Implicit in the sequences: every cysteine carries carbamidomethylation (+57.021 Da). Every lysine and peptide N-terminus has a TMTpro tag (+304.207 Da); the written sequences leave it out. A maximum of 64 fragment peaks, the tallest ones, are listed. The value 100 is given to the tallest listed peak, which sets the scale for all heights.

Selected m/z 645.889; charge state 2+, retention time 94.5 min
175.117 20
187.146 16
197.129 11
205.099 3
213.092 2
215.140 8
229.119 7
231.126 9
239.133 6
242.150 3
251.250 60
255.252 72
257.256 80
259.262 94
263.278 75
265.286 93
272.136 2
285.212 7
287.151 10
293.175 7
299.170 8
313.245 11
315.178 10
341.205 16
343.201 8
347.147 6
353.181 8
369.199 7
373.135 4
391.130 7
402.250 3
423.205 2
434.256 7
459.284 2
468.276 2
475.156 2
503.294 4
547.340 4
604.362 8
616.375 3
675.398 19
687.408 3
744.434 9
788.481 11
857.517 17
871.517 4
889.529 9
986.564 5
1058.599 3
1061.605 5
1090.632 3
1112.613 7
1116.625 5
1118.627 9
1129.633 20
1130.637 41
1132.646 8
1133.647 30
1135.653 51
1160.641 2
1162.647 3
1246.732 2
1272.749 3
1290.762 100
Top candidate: EIGALTLNR
Confidence: high, 90%
Chemical formula: C50[13C]7H100N14[15N]2O17
Monoisotopic mass: 1289.7628 Da
Residues whose order the peaks leave open: L7-N8
Fragment assignments: 175.117 (y1) | 503.294 (y4) | 616.375 (y5) | 687.408 (y6) | 744.434 (y7) | 857.517 (y8) | 434.256 (b1) | 547.340 (b2) | 604.362 (b3) | 675.398 (b4) | 788.481 (b5) | 889.529 (b6) | 272.136 (y2-NH3) | 871.517 (b6-H2O) | 1290.762 (precursor)

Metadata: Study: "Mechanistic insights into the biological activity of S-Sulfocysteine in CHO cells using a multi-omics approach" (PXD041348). Species: Cricetulus griseus. Experimental condition: run type: fraction series; strain: CHO-K1 GS; material: cells; extract: tryptic peptides, high pH reversed-phase fraction; fraction: fraction 3. Digestion enzyme: trypsin. Acquisition was done on timsTOF Pro.